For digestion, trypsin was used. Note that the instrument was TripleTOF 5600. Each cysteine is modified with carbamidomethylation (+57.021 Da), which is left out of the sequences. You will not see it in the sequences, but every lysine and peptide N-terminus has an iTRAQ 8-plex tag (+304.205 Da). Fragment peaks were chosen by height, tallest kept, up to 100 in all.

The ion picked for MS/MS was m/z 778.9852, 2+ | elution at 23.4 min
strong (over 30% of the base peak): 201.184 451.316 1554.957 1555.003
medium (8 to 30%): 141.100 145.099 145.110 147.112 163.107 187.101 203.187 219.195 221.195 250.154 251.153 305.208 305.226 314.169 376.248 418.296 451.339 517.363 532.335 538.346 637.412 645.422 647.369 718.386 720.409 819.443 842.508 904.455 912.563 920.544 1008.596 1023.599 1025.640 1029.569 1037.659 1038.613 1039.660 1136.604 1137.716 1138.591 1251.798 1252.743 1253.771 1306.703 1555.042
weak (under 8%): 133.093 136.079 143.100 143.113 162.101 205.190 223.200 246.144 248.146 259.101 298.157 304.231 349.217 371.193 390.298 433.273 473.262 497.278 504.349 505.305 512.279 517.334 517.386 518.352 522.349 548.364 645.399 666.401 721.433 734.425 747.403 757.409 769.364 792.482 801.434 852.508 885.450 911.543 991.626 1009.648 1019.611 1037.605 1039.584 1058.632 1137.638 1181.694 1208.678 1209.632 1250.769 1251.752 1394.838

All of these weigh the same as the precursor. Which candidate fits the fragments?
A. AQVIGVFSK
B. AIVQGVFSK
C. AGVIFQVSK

C, AGVIFQVSK. Matched b and y ion counts: 4 for A, 4 for B and 11 for C.

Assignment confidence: very strong
Fragment assignments: tag ion 305.208, b1+ 376.248, b2+ 433.273, y1+ 451.316, a3+ 504.349, b3+ 532.335, y2+ 538.346, y3+ 637.412, b4+ 645.422, b5+ 792.482, b6+ 920.544, y6-NH3+ 1008.596, b7+ 1019.611, y6+ 1025.640, y8+ 1181.694